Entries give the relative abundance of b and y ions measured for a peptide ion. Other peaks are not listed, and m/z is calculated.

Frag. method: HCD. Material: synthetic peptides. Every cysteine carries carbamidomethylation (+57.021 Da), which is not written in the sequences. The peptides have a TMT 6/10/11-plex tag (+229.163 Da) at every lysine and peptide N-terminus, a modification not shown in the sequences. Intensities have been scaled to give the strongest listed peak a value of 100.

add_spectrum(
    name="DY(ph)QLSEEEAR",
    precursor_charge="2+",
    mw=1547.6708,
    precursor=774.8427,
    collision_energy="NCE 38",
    ms2={175.1190: (64, "y1"), 246.1561: (100, "y2"), 345.1971: (39, "b1"), 375.1987: (28, "y3"), 504.2412: (28, "y4"), 588.2268: (13, "b2"), 633.2839: (8, "y5"), 716.2854: (36, "b3"), 720.3159: (19, "y6"), 829.3694: (28, "b4"), 833.4000: (11, "y7"), 916.4015: (7, "b5"), 961.4585: (5, "y8"), 1045.4441: (16, "b6"), 1174.4867: (16, "b7"), 1204.4882: (14, "y9"), 1303.5293: (15, "b8"), 1374.5664: (11, "b9")}
)

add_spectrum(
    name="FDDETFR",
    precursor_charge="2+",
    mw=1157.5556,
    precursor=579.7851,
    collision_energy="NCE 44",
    ms2={175.1190: (90, "y1"), 322.1874: (13, "y2"), 377.2386: (18, "b1"), 423.2350: (29, "y3"), 492.2656: (42, "b2"), 552.2776: (52, "y4"), 607.2925: (100, "b3"), 667.3046: (33, "y5"), 736.3351: (46, "b4"), 782.3315: (12, "y6"), 837.3828: (10, "b5")}
)

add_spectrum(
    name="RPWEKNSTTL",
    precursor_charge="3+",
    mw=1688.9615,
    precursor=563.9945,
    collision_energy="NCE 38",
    ms2={132.1019: (58, "y1"), 193.6393: (38, "b1(2+)"), 233.1496: (76, "y2"), 386.2713: (45, "b1"), 399.7266: (33, "b4(2+)"), 511.2900: (100, "y7(2+)"), 578.3556: (26, "b5(2+)"), 652.8560: (27, "y9(2+)"), 678.8931: (36, "b7(2+)"), 729.4169: (44, "b8(2+)"), 798.4460: (23, "b4"), 892.5301: (20, "y6")}
)

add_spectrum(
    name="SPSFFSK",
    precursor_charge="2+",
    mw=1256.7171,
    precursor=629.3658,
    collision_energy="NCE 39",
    ms2={317.2022: (100, "b1"), 376.2757: (28, "y1"), 414.2550: (1, "b2"), 463.3078: (41, "y2"), 471.2683: (5, "y6(2+)"), 501.2870: (12, "b3"), 610.3762: (34, "y3"), 648.3555: (17, "b4"), 757.4446: (16, "y4"), 795.4238: (13, "b5"), 844.4766: (14, "y5"), 882.4559: (6, "b6"), 941.5294: (73, "y6")}
)

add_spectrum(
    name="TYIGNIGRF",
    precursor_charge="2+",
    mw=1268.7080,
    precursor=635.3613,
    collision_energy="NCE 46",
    ms2={166.0863: (11, "y1"), 322.1874: (6, "y2"), 331.2179: (65, "b1"), 379.2088: (9, "y3"), 492.2929: (8, "y4"), 494.2812: (100, "b2"), 552.8218: (2, "b8(2+)"), 606.3358: (3, "y5"), 607.3653: (42, "b3"), 663.3573: (16, "y6"), 664.3867: (69, "b4"), 776.4413: (7, "y7"), 778.4297: (64, "b5"), 891.5137: (2, "b6"), 939.5047: (7, "y8"), 948.5352: (8, "b7")}
)

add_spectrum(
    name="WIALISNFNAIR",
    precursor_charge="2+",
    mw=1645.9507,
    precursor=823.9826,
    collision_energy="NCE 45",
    ms2={175.1190: (77, "y1"), 288.2030: (11, "y2"), 359.2401: (9, "y3"), 416.2495: (100, "b1"), 473.2831: (9, "y4"), 529.3336: (53, "b2"), 600.3707: (77, "b3"), 620.3515: (8, "y5"), 713.4548: (67, "b4"), 821.4265: (9, "y7"), 826.5388: (14, "b5"), 913.5709: (6, "b6"), 934.5105: (7, "y8"), 1047.5946: (7, "y9"), 1118.6317: (12, "y10"), 1231.7157: (9, "y11")}
)

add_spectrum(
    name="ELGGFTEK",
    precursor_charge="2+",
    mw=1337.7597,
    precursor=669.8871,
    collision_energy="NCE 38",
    ms2={359.2128: (100, "b1"), 376.2757: (61, "y1"), 472.2969: (35, "b2"), 505.3183: (20, "y2"), 529.3184: (21, "b3"), 586.3398: (24, "b4"), 606.3660: (27, "y3"), 733.4082: (22, "b5"), 753.4344: (12, "y4"), 810.4559: (17, "y5"), 834.4559: (16, "b6"), 867.4774: (44, "y6"), 963.4985: (20, "b7"), 980.5614: (39, "y7")}
)

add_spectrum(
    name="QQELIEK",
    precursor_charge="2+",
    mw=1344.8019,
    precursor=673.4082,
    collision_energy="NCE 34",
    ms2={358.2288: (85, "b1"), 376.2757: (100, "y1"), 486.2874: (39, "b2"), 505.3183: (55, "y2"), 615.3300: (71, "b3"), 618.4024: (52, "y3"), 728.4140: (66, "b4"), 731.4865: (50, "y4"), 841.4981: (53, "b5"), 860.5291: (35, "y5"), 970.5406: (64, "b6"), 988.5876: (83, "y6")}
)

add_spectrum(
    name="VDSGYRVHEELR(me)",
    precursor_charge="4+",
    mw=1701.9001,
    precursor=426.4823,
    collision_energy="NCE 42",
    ms2={189.1346: (100, "y1"), 302.2187: (72, "y2"), 329.2386: (44, "b1"), 349.1850: (13, "y5(2+)"), 431.2613: (34, "y3"), 444.2656: (73, "b2"), 454.2454: (89, "b6(2+)"), 503.7796: (7, "b7(2+)"), 531.2976: (12, "b3"), 558.3015: (21, "y8(2+)"), 560.3038: (35, "y4"), 572.3090: (10, "b8(2+)"), 586.8122: (11, "y9(2+)"), 588.3190: (19, "b4"), 630.3282: (6, "y10(2+)"), 687.8417: (8, "y11(2+)"), 697.3628: (13, "y5"), 751.3824: (13, "b5")}
)

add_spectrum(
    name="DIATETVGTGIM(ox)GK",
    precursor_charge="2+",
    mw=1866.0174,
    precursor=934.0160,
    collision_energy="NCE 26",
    ms2={345.1971: (98, "b1"), 376.2757: (39, "y1"), 433.2972: (54, "y2"), 458.2812: (70, "b2"), 529.3184: (82, "b3"), 580.3326: (31, "y3"), 630.3660: (40, "b4"), 693.4167: (8, "y4"), 750.4381: (34, "y5"), 759.4086: (86, "b5"), 851.4858: (20, "y6"), 860.4563: (79, "b6"), 908.5073: (100, "y7"), 959.5247: (80, "b7"), 1007.5757: (26, "y8"), 1016.5461: (27, "b8"), 1108.6234: (34, "y9"), 1117.5939: (29, "b9"), 1174.6154: (18, "b10"), 1237.6660: (18, "y10"), 1287.6993: (30, "b11"), 1338.7136: (24, "y11"), 1409.7507: (25, "y12"), 1434.7347: (9, "b12"), 1491.7562: (5, "b13"), 1522.8348: (17, "y13")}
)

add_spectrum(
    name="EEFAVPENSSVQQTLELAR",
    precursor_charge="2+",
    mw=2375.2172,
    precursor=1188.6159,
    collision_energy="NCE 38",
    ms2={175.1190: (19, "y1"), 246.1561: (3, "y2"), 359.2128: (28, "b1"), 488.2554: (71, "b2"), 601.3668: (5, "y5"), 635.3238: (85, "b3"), 702.4145: (5, "y6"), 706.3609: (100, "b4"), 805.4293: (42, "b5"), 830.4730: (4, "y7"), 958.5316: (5, "y8"), 1031.5247: (2, "b7"), 1057.6000: (3, "y9"), 1144.6321: (4, "y10"), 1231.6641: (5, "y11"), 1319.6317: (1, "b10"), 1345.7070: (8, "y12"), 1474.7496: (2, "y13"), 1571.8024: (36, "y14"), 1670.8708: (4, "y15"), 1741.9080: (3, "y16")}
)

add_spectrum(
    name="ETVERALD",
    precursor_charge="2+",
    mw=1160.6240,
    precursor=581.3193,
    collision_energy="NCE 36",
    ms2={134.0448: (3, "y1"), 247.1288: (15, "y2"), 359.2128: (28, "b1"), 422.7399: (100, "b5(2+)"), 458.2585: (52, "b6(2+)"), 460.2605: (39, "b2"), 474.2671: (27, "y4"), 514.8005: (63, "b7(2+)"), 559.3289: (78, "b3"), 603.3097: (9, "y5"), 688.3715: (57, "b4"), 702.3781: (11, "y6"), 803.4258: (46, "y7"), 844.4726: (6, "b5")}
)

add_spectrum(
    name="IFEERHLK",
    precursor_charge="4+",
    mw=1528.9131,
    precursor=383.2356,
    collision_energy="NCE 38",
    ms2={261.5114: (2, "y4(3+)"), 304.5257: (2, "y5(3+)"), 313.7130: (6, "y3(2+)"), 343.2543: (64, "b1"), 376.2757: (100, "y1"), 391.7635: (10, "y4(2+)"), 452.7581: (35, "b5(2+)"), 456.2849: (22, "y5(2+)"), 489.3598: (25, "y2"), 490.3227: (19, "b2"), 520.8062: (19, "y6(2+)"), 594.3403: (9, "y7(2+)"), 619.3653: (13, "b3"), 626.4187: (6, "y3"), 748.4079: (8, "b4"), 904.5090: (3, "b5")}
)

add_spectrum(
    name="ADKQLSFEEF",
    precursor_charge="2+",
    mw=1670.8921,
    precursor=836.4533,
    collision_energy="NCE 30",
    ms2={166.0863: (5, "y1"), 295.1288: (2, "y2"), 301.2073: (7, "b1"), 416.2343: (32, "b2"), 424.1714: (1, "y3"), 507.8210: (33, "b5(2+)"), 551.3370: (41, "b6(2+)"), 624.8713: (32, "b7(2+)"), 689.3926: (100, "b8(2+)"), 753.9139: (95, "b9(2+)"), 773.4922: (3, "b3"), 901.5507: (6, "b4"), 1014.6348: (5, "b5"), 1101.6669: (5, "b6"), 1248.7352: (2, "b7"), 1256.6724: (9, "y8"), 1371.6993: (2, "y9"), 1377.7778: (2, "b8")}
)